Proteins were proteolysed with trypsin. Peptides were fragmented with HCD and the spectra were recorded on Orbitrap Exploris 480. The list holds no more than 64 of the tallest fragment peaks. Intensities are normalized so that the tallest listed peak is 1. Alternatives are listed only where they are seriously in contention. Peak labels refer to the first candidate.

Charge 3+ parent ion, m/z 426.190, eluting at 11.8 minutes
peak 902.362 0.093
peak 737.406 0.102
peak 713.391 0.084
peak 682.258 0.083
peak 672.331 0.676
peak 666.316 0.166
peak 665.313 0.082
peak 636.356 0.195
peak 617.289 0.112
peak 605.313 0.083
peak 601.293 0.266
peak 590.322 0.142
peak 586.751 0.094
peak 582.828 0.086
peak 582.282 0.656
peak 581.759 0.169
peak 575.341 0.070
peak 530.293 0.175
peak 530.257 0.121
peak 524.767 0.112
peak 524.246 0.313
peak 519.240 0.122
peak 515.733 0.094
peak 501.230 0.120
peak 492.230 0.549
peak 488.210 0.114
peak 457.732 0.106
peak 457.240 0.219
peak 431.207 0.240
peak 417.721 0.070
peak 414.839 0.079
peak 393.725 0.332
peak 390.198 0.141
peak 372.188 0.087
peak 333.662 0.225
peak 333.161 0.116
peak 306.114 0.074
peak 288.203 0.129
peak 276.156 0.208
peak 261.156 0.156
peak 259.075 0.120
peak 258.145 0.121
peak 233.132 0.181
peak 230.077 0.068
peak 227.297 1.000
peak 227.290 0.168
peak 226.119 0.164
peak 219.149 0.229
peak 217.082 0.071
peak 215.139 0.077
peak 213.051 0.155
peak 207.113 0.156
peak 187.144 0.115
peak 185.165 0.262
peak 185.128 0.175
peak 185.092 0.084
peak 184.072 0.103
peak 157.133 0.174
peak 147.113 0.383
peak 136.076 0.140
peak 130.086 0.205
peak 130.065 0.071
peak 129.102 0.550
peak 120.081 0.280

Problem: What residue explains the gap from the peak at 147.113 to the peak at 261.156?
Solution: Here the gap is 114.043, a match for asparagine (N) with its residue mass of 114.043.

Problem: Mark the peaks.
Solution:
y1 +K: 147.11
y2 +N: 261.16
y3 +E: 390.20
y4 +E: 519.24
y7^2+ +RDA: 431.21
y8^2+ +W: 524.25
y9^2+ +D: 581.76
b2 +ND: 230.08
y1-H2O: 129.10
y1-NH3: 130.09
y3-H2O: 372.19
y4-H2O: 501.23
y8-NH3^2+: 515.73
b2-NH3: 213.05

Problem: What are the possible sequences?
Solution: NDWRDAEENK
Confidence: 99%
Could also be: none
Looks chimeric with: IDRTDAISEEK (3+), giving y2 276.16, y4 492.23, b5 601.29, y5 605.31, b6 672.33